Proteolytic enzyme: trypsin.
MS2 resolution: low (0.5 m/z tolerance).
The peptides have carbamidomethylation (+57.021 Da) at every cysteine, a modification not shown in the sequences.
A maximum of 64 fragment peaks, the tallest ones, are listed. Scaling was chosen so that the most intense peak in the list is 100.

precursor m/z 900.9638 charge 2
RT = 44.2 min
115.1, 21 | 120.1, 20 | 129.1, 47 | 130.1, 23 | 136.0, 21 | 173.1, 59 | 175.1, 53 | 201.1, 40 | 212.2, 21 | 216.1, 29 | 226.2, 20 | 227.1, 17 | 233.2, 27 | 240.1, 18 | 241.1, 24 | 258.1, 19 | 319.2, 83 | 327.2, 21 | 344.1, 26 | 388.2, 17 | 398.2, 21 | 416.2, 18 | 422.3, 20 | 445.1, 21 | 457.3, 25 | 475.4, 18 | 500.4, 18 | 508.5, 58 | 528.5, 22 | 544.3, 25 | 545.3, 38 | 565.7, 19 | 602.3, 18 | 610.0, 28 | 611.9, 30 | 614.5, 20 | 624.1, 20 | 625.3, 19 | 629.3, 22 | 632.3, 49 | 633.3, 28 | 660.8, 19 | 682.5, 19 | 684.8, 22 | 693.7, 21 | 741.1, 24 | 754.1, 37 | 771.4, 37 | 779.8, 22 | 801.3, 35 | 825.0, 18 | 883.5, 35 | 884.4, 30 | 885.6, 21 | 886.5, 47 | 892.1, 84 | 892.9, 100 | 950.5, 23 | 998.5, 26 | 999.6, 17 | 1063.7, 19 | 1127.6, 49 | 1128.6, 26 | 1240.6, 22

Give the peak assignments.
| m/z | ion |
|---|---|
| 175.1 | y1 +R |
| 319.2 | y3 +GS |
| 545.3 | y5 +PE |
| 632.3 | y6 +S |
| 508.5 | y9++ +NIR |
| 801.3 | y14++ |
| 201.1 | b2 +SL |
| 416.2 | b4 +SQ |
| 544.3 | b5 +Q |
| 771.4 | y7-NH3 |
| 998.5 | y9-NH3 |
| 1127.6 | y10-NH3 |
| 1240.6 | y11-NH3 |
| 398.2 | b4-H2O |
| 173.1 | a2 |
| 388.2 | a4 |
| 629.3 | a6 or y11++ |
| 892.1 | precursor-H2O++ |
| 892.9 | precursor-NH3++ |
| 999.6 | y9-NH3 isotope |
| 1128.6 | y10-NH3 isotope |

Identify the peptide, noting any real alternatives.
SLSQQIENIRSPEGSR (0.99)

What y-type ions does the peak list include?
y1, y3, y5, y6, y9 and y14.

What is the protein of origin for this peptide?
Collagen alpha-1(I) chain (Col1a1, P11087), residues 1226 to 1241.

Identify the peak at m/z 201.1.
The peak at m/z 201.1 belongs to b2, i.e. the first 2 residues (SL), charge 1+.

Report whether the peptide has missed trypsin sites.
1: after R10.